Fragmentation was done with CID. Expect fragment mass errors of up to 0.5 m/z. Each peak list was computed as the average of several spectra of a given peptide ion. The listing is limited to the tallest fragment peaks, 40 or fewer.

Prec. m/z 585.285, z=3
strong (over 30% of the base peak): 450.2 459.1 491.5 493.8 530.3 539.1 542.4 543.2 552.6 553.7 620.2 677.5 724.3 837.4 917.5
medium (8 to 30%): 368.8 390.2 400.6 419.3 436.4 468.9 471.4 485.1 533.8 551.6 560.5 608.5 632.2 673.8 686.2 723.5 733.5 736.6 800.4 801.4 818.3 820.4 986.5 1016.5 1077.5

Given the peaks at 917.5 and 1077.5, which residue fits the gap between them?
Spacing 160.0 -> cysteine (C) with carbamidomethylation, residue mass 160.0.

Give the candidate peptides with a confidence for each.
[TMT6plex]-M[Oxidation]NEPTVC[Carbamidomethyl]VSTTNR (confidence 0.99)

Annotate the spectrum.
390.2 y3
419.3 y7++
450.2 b6-H2O++
459.1 b6++
468.9 y8++
491.5 y4 or b2
530.3 b7-H2O++
539.1 b7++
620.2 b3
632.2 y11++ or b9++
677.5 y6
724.3 b11-H2O++
733.5 b11++
800.4 b5-H2O
818.3 b5
820.4 y7-NH3
837.4 y7
917.5 b6
1077.5 b7

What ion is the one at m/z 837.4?
The peak at m/z 837.4 comes from y7, that is, the last 7 residues (CVSTTNR), charge 1+.

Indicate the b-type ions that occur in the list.
b3, b5, b6, b7 and b11.

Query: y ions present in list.
y3, y6, y7 and y8.